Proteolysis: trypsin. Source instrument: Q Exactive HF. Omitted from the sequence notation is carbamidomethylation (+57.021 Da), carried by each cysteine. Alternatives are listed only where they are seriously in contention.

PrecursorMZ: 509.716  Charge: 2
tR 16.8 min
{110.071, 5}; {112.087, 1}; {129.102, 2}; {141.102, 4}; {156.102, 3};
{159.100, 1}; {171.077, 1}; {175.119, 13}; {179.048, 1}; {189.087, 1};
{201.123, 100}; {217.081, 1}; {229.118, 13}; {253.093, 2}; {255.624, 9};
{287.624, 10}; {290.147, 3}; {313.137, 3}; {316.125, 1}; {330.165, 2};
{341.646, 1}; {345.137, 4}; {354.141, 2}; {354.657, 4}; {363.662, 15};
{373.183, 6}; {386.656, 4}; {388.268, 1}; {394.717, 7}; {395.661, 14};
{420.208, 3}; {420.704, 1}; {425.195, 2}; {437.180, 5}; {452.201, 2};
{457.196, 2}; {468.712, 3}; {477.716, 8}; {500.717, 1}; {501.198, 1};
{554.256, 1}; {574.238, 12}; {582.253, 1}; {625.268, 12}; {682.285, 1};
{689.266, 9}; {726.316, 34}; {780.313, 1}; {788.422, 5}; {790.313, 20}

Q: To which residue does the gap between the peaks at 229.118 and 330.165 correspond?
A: With a residue mass of 101.048, threonine (T) matches the gap of 101.047.

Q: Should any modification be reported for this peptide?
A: Yes, report oxidation on M6.

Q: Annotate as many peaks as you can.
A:
  110.071 Imm-H
  112.087 Imm-R-NH3
  175.119 y1
  189.087 internal TD-CO
  201.123 a2
  217.081 internal TD
  229.118 b2
  253.093 internal DH
  255.624 y4-CH4SO 2+
  287.624 y4 2+
  290.147 y2
  313.137 y5-CH4SO 2+
  330.165 b3
  345.137 y5 2+
  354.141 internal TDH
  363.662 y6-CH4SO 2+
  373.183 y3-CH4SO
  386.656 y6-H2O 2+
  395.661 y6 2+
  437.180 y3
  452.201 y7 2+
  477.716 prec-CH4SO 2+
  501.198 prec-NH3 2+
  554.256 a5
  574.238 y4
  582.253 b5
  625.268 y5-CH4SO
  689.266 y5
  726.316 y6-CH4SO
  780.313 b7-CH4SO
  790.313 y6

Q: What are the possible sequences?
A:
* DITDHM(ox)DR (very strong, 99%)